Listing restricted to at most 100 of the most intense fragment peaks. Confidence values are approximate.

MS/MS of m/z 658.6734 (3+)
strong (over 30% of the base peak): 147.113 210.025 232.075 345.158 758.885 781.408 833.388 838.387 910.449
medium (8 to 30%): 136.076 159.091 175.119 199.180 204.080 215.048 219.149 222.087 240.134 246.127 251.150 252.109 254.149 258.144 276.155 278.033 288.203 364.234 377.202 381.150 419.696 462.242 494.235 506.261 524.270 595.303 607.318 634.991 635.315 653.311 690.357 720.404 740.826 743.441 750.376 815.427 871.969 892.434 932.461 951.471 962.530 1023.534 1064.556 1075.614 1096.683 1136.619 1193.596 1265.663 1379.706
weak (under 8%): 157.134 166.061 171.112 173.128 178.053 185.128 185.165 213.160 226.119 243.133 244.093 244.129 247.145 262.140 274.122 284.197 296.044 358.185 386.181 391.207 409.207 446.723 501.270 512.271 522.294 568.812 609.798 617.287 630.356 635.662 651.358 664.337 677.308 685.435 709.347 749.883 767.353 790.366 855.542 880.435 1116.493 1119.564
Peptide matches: {"AC(+57.02)LIHNELLEKEFTEK": 0.99}
Mods: carbamidomethylation on C2; Chemical formula: C87H140N22O28S; Error: +2.8 ppm; Taxon: Mus musculus; Measured neutral mass: 1972.998 Da; Stretches of unproven order: none
Explained peaks: 147.113 (y(1)), 276.155 (y(2)), 377.202 (y(3)), 524.270 (y(4)), 653.311 (y(5)), 781.408 (y(6)), 391.207 (y(6)²⁺), 910.449 (y(7)), 1023.534 (y(8)), 512.271 (y(8)²⁺), 1136.619 (y(9)), 568.812 (y(9)²⁺), 1265.663 (y(10)), 1379.706 (y(11)), 690.357 (y(11)²⁺), 758.885 (y(12)²⁺), 815.427 (y(13)²⁺), 871.969 (y(14)²⁺), 634.991 (y(15)³⁺), 232.075 (b(2)), 345.158 (b(3)), 595.303 (b(5)), 709.347 (b(6)), 838.387 (b(7)), 419.696 (b(7)²⁺), 951.471 (b(8)), 1064.556 (b(9)), 1193.596 (b(10)), 258.144 (y(2)-H2O), 506.261 (y(4)-H2O), 892.434 (y(7)-H2O), 446.723 (y(7)-H2O²⁺), 749.883 (y(12)-H2O²⁺), 750.376 (y(12)-NH3²⁺), 204.080 (a(2)), 243.133 (internal-EL), 244.093 (internal-NE), 246.127 (internal-C(+57.02)L-CO), 251.150 (internal-IH), 252.109 (internal-HN), 274.122 (internal-C(+57.02)L), 364.234 (internal-LIH), 381.150 (internal-HNE), 494.235 (internal-IHNE)

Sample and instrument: Sample source (organism): Mus musculus. Experimental condition: strain: E14TG2a embryonic stem cells; material: nuclear extract; genotype: control (no tagged E2F6); treatment: anti-HA immunoprecipitation. The peptides were measured on Q Exactive Plus.